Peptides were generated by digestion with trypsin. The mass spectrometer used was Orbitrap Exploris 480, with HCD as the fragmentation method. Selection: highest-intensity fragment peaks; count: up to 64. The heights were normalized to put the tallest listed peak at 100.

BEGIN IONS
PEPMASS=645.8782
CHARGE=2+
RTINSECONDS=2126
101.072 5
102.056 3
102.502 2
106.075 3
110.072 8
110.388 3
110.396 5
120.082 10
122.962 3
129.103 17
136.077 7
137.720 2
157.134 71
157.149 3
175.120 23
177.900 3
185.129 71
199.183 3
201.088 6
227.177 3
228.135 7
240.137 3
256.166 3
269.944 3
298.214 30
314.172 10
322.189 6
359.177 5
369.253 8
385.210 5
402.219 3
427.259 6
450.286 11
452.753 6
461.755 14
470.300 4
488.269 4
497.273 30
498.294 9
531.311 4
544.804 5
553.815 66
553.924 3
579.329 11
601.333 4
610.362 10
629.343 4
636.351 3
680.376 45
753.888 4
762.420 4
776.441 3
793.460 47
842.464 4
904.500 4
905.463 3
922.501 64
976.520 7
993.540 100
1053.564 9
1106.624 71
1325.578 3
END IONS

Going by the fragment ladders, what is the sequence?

The precursor at m/z 645.8782, charge 2+, has a neutral mass of 1289.742 Da.

Reading the y ions from the C-terminus, with water plus a proton (19.018) as the start:
y1 175.120: +156.102 = R
y2 322.189: +147.069 = F
y3 450.286: +128.097 = K
y4 579.329: +129.043 = E
y5 680.376: +101.047 = T
y6 793.460: +113.084 = L/I
y7 922.501: +129.041 = E
y8 993.540: +71.039 = A
y9 1106.624: +113.084 = L/I
The gap from the last y ion to the whole peptide (MH+) is 184.13, which corresponds to a gap that may be A + L/I (this step gives no order)

Here is the b series, read from the N-terminus and starting from a proton (1.007):
b2 185.129: +184.122 = a gap that may be A + L/I (this step gives no order)
b3 298.214: +113.085 = L/I
b4 369.253: +71.039 = A
b5 498.294: +129.041 = E

Together the steps give [gap 184.122]LAELTEKFR, with each open stretch written as its mass. L stands for leucine or isoleucine, which have the same mass.

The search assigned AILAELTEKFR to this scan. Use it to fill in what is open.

The gap of 184.122 is AI, calculated 184.121.
The whole peptide comes to 1289.734 Da, against 1289.742 measured.

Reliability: almost certain
Fragment assignments:
- y8, 993.540
- b2, 185.129
- a2, 157.134
- y9, 1106.624
- y9++, 553.815
- y7, 922.501
- y6, 793.460
- y5, 680.376
- b3, 298.214
- y8++, 497.273
- y1, 175.120
- y7++, 461.755
- y4, 579.329
- y3, 450.286
- immonium F, 120.082
- y10++, 610.362
- int(LAE), 314.172
- b5, 498.294
- b4, 369.253
- y8-NH3, 976.520
- y7-H2O++, 452.753
- int(ILAE), 427.259
- int(AE), 201.088
- y2, 322.189
- y9-H2O++, 544.804
- y7-H2O, 904.500
- y8-H2O++, 488.269
- a5, 470.300
- y6-NH3, 776.441
- int(IL), 227.177
- immonium E, 102.056
- int(IL-CO), 199.183